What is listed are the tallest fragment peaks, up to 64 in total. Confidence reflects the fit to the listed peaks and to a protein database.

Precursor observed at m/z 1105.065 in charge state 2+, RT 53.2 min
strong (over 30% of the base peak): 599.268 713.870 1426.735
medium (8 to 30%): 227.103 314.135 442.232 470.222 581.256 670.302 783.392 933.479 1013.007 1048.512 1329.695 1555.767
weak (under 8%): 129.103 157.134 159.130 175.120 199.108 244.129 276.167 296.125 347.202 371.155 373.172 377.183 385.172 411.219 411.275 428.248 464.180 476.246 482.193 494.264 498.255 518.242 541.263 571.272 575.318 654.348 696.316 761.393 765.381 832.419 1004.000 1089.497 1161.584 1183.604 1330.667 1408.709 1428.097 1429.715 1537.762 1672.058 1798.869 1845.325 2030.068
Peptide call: AIPESGVEPPALDTAWVEATR [99%]
Chemical formula: C98H153N25O33
Calculated monoisotopic mass: 2208.1063 Da
Explained intensity: 83%
Species: Homo sapiens
Observed mass: 2208.115 Da
Residues whose order the peaks leave open: A1-I2, P3-E4, G6-V7, P10-A11, L12-D13
Ion assignments: 175.120 y1 +R; 276.167 y2 +T; 347.202 y3 +A; 476.246 y4 +E; 575.318 y5 +V; 761.393 y6 +W; 832.419 y7 +A; 933.479 y8 +T; 1161.584 y10 +LD; 1329.695 y12 +PA; 1426.735 y13 +P; 713.870 y13²⁺; 1555.767 y14 +E; 1798.869 y17 +SGV; 1013.007 y19²⁺ +PE; 411.219 b4; 498.255 b5 +S; 654.348 b7 +GV; 783.392 b8 +E; 1048.512 b11 +PPA; 1408.709 y13-H2O; 1537.762 y14-H2O; 1004.000 y19-H2O²⁺; 765.381 b8-H2O; 157.134 a2; 199.108 internal PE-CO; 227.103 internal PE; 244.129 internal SGV; 296.125 internal PES-H2O; 314.135 internal PES; 371.155 internal PESG; 373.172 internal ESGV; 470.222 internal PESGV; 494.264 internal PPALD; 599.268 internal PESGVE

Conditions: Sample: Homo sapiens. Precursor fragmentation: HCD.